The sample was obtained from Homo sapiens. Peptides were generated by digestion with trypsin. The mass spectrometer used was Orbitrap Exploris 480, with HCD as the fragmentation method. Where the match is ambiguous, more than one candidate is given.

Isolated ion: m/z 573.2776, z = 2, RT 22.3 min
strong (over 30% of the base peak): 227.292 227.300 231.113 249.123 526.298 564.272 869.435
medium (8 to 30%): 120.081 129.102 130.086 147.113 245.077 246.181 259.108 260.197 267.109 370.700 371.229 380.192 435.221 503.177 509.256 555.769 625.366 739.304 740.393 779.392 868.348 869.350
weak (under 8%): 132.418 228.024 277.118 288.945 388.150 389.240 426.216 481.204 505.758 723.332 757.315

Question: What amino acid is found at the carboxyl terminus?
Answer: It is lysine (K).

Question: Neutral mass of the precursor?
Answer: Evaluating 2 × (m/z − 1.00728) gives 1144.541 Da.

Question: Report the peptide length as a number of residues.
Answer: Residue count: 9.

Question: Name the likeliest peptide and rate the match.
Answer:
1. EFEDVHELK: 99%

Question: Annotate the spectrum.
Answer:
- y1, 147.113
- y2, 260.197
- y3, 389.240
- y4, 526.298
- y5, 625.366
- y6, 740.393
- y6(2+), 370.700
- y7, 869.435
- y7(2+), 435.221
- b2, 277.118
- b6, 757.315
- y1-H2O, 129.102
- y1-NH3, 130.086
- y3-H2O, 371.229
- y7-H2O(2+), 426.216
- b2-H2O, 259.108
- b3-H2O, 388.150
- b4-H2O, 503.177
- b6-H2O, 739.304
- b7-H2O, 868.348
- a2, 249.123
- precursor-H2O(2+), 564.272
- internal-ED, 245.077
- internal-HE, 267.109
- internal-HEL, 380.192
- internal-EDVH, 481.204
- imm F, 120.081
- b7-H2O isotope, 869.350